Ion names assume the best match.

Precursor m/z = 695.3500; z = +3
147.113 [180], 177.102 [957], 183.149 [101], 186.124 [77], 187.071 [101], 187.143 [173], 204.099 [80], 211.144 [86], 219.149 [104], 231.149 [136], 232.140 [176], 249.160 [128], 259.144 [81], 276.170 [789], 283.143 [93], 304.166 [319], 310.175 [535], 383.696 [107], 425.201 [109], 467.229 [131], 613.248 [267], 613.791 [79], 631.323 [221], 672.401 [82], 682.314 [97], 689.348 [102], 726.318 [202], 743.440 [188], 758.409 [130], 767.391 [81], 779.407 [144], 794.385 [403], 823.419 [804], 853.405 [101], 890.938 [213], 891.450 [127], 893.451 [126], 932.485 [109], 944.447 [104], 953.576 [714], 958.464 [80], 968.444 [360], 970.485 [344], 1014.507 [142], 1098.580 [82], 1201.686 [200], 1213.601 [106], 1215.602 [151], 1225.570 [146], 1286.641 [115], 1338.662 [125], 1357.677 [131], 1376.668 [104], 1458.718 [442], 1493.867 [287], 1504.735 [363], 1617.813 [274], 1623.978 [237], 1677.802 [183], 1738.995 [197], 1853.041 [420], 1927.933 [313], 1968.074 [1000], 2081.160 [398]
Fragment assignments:
147.113: y1
204.099: y3-H2O²⁺
276.170: a2
304.166: b2
310.175: y2
425.201: y3
467.229: b3
631.323: b10²⁺
689.348: parent-H2O³⁺
823.419: y7
890.938: y15²⁺
968.444: b8-H2O
970.485: y8
1098.580: y9
1213.601: y10
1376.668: y11
1504.735: y13
1617.813: y14
1927.933: y16
Call: [Carbamidomethyl]-VFYLGAYDKFPSTLDYK 75%

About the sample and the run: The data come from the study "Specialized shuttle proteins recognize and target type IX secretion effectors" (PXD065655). Sample species: Flavobacterium johnsoniae. Sample details: strain: CJ1827 (streptomycin-resistant derivative of ATCC 17061); material: cell lysate; medium: Casitone Yeast Extract (CYE); extract: anti-GFP co-immunoprecipitation after DSSO cross-linking. The protease used was trypsin. The mass spectrometer used for acquisition was Q Exactive Plus. Note that fragments of known charge are reported as if singly charged.